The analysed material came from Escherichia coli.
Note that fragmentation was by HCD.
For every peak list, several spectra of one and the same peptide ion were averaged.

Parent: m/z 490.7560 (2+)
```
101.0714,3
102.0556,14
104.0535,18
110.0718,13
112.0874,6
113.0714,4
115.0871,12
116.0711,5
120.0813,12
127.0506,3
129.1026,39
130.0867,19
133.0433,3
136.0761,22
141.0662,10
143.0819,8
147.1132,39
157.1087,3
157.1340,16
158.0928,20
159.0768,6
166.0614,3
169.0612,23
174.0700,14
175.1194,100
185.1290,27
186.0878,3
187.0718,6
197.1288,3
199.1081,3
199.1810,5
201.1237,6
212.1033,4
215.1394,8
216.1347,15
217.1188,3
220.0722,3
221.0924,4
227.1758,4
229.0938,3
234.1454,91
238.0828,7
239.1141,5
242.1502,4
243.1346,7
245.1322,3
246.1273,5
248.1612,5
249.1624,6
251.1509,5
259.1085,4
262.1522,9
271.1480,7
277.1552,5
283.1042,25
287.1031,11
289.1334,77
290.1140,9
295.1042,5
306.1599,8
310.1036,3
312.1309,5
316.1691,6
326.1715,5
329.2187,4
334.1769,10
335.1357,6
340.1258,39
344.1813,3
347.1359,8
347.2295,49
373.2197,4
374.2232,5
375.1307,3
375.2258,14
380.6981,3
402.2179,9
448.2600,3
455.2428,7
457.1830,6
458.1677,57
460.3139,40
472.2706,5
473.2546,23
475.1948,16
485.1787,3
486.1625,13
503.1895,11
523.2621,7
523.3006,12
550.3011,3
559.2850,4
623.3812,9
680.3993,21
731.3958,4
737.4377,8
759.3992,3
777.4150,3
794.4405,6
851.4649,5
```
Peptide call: EGNGYLLSK (confidence 99%)
Monoisotopic mass: 979.4975 Da
Backbone bonds with an ion: 8 of 8
Protein match: Arginine N-succinyltransferase (astA, P0AE37)
Position in protein: 134-142
Protein's organism: Escherichia coli
Residues the ladder does not order: none
Peak labels:
mz,ion
102.06,a1
129.10,y1-H2O
130.09,y1-NH3
136.08,Y immonium
147.11,y1
159.08,a2
169.06,b2-H2O
187.07,b2
216.13,y2-H2O
217.12,y2-NH3
229.09,GNG internal
234.15,y2
283.10,b3-H2O
329.22,y3-H2O
334.18,GYL internal
335.14,NGY internal
340.13,b4-H2O
347.23,y3
460.31,y4
503.19,b5-H2O
623.38,y5
680.40,y6
777.42,y7-NH3
794.44,y7
851.46,y8